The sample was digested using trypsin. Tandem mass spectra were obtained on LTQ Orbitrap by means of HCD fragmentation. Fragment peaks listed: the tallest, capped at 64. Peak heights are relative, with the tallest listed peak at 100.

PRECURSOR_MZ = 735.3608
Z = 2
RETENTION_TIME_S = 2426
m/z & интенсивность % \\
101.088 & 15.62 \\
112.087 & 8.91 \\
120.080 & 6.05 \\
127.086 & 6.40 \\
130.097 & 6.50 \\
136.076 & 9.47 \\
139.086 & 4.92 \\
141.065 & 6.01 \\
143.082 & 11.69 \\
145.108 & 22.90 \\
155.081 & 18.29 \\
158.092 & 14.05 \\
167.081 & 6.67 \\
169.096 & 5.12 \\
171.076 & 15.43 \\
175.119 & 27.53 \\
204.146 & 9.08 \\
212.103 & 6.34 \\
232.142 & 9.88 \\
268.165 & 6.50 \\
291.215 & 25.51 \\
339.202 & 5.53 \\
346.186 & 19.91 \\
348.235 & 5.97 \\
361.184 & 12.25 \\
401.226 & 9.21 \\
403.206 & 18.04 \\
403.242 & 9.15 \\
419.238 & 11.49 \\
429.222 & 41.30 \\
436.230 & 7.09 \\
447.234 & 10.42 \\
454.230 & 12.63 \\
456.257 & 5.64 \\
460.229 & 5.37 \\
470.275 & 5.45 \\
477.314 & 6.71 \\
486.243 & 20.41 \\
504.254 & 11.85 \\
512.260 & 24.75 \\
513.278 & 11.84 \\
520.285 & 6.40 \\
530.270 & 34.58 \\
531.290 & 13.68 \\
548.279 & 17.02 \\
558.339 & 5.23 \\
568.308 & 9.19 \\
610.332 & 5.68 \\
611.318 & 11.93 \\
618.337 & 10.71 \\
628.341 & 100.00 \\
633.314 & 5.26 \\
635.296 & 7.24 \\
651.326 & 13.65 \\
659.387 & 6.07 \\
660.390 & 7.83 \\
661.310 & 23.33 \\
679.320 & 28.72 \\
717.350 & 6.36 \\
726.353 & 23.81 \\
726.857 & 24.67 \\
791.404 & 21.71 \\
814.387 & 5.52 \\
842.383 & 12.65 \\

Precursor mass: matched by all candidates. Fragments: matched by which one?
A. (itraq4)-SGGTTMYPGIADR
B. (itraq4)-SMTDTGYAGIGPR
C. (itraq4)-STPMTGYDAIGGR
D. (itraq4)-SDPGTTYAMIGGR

The answer is A. Looking at matched b and y ions, we get 11 for A, 2 for B, 2 for C and 2 for D.

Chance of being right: 99%
Peak assignments: {"imm(R-NH3)": 112.087, "int PG-CO": 127.086, "imm(Y)": 136.076, "whole tag": 145.108, "int PG": 155.081, "y1-NH3": 158.092, "y1": 175.119, "a1": 204.146, "b1": 232.142, "int PGI": 268.165, "int PGIA": 339.202, "b3": 346.186, "y3": 361.184, "a4": 419.238, "b4-H2O": 429.222, "b4": 447.234, "int PGIAD": 454.230, "y4-H2O": 456.257, "y5-H2O": 513.278, "a5": 520.285, "b5-H2O": 530.270, "y5": 531.290, "b5": 548.279, "y6-H2O": 610.332, "y6-NH3": 611.318, "y6": 628.341, "a6": 651.326, "b6-H2O": 661.310, "b6": 679.320, "prec-H2O(2+)": 726.353, "prec-NH3(2+)": 726.857, "y7": 791.404, "a7": 814.387, "b7": 842.383}